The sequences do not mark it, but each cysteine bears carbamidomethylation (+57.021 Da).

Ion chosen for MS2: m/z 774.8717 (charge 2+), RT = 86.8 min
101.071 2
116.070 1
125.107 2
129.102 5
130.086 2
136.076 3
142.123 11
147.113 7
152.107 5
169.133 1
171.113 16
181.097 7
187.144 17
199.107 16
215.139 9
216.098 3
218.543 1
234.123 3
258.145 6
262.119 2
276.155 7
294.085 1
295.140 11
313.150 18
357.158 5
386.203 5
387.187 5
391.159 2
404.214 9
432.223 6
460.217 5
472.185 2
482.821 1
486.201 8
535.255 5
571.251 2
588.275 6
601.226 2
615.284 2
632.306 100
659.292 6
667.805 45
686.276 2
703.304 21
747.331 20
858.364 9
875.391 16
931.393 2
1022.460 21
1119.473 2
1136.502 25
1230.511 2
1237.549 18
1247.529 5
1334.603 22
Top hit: LTPTNFQDPMQEK (confident, 99%)
Elemental formula: C67H105N17O23S; Mass error: -0.1 ppm; Explained intensity: 91%; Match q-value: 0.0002; Source protein: Membrane protein insertase YidC (yidC, B9L9D7); Protein positions: 453-465; Order not fixed by the main ion series: L1-T2
Labelled peaks:
* 632.306 = y5+
* 667.805 = y11++
* 1136.502 = y9+
* 1334.603 = y11+
* 703.304 = int. PTNFQD
* 1022.460 = y8+
* 747.331 = y6+
* 1237.549 = y10+
* 313.150 = int. PTN
* 187.144 = a2+
* 171.113 = int. TP-CO
* 199.107 = int. TP
* 875.391 = y7+
* 295.140 = int. PTN-H2O
* 215.139 = b2+
* 858.364 = y7-NH3+
* 404.214 = y3+
* 486.201 = int. PMQE
* 276.155 = y2+
* 181.097 = int. TP-H2O
* 147.113 = y1+
* 659.292 = y11-NH3++
* 588.275 = int. PTNFQ
* 258.145 = y2-H2O+
* 460.217 = int. PTNF
* 129.102 = y1-H2O+
* 387.187 = y3-NH3+
* 535.255 = y4+
* 386.203 = y3-H2O+
* 357.158 = int. PMQ
* 216.098 = int. TN
* 234.123 = int. NF-CO
* 130.086 = y1-NH3+
* 101.071 = imm. Q
* 615.284 = y5-NH3+
* 1119.473 = y9-NH3+
* 391.159 = int. FQD
* 472.185 = int. QDPM
* 262.119 = int. NF

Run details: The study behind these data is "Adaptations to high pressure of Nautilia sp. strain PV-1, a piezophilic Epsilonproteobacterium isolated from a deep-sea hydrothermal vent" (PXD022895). Sample: Nautilia sp. PV-1. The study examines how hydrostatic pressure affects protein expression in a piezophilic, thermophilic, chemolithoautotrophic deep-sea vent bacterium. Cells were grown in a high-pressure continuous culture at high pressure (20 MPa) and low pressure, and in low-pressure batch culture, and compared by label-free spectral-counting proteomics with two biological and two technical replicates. Experimental condition: strain: PV-1; material: cells; genome: NZ_CP026530. Protein cleavage by trypsin. Instrument of acquisition: Q Exactive HF.